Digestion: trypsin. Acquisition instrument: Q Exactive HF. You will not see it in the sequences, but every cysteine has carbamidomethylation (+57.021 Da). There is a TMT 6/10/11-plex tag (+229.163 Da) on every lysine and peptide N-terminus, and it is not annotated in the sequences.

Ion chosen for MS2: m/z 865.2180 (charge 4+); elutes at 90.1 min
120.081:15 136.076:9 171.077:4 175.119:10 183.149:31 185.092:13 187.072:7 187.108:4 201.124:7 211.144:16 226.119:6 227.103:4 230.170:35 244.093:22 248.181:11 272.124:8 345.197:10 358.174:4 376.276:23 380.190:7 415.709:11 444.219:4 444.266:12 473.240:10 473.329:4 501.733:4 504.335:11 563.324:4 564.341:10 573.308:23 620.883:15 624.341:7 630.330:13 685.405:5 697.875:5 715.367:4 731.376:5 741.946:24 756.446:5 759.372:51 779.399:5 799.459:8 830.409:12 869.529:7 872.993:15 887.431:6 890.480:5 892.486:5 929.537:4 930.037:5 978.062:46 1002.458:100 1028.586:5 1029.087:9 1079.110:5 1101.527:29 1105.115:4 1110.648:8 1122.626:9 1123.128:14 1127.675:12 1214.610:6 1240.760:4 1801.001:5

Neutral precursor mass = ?
Subtract 1.00728 from the m/z and multiply the result by 4: 3456.843 Da.

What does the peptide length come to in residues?
Residue count: 27.

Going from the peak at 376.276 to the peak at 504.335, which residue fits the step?
The step is 128.059; glutamine (Q) has residue mass 128.059 and matches it.

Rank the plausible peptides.
1. DVEGEAGDVLSTTPIFDLELPQRLEQK (near certain)

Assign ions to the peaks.
120.081 -> imm. F; 183.149 -> internal PI-CO; 187.072 -> internal EG; 201.124 -> internal LS; 211.144 -> internal PI; 226.119 -> internal PQ; 230.170 -> intact tag; 244.093 -> internal AGD; 272.124 -> internal GDV; 345.197 -> b1; 376.276 -> y1; 444.266 -> b2; 473.240 -> internal PIFD; 504.335 -> y2; 564.341 -> y7++; 573.308 -> b3; 620.883 -> y8++; 630.330 -> b4; 685.405 -> y9++; 715.367 -> internal PIFDLE; 731.376 -> a5; 741.946 -> y10++; 759.372 -> b5; 799.459 -> y11++; 830.409 -> b6; 872.993 -> y12++; 887.431 -> b7; 929.537 -> y13++; 930.037 -> y13++ M+1; 978.062 -> y14++; 1002.458 -> b8; 1028.586 -> y15++; 1029.087 -> y15++ M+1; 1079.110 -> y16++; 1101.527 -> b9; 1110.648 -> y7-NH3; 1122.626 -> y17++; 1123.128 -> y17++ M+1; 1127.675 -> y7; 1214.610 -> b10; 1240.760 -> y8

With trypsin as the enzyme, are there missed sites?
Number missed: 1, directly after R23.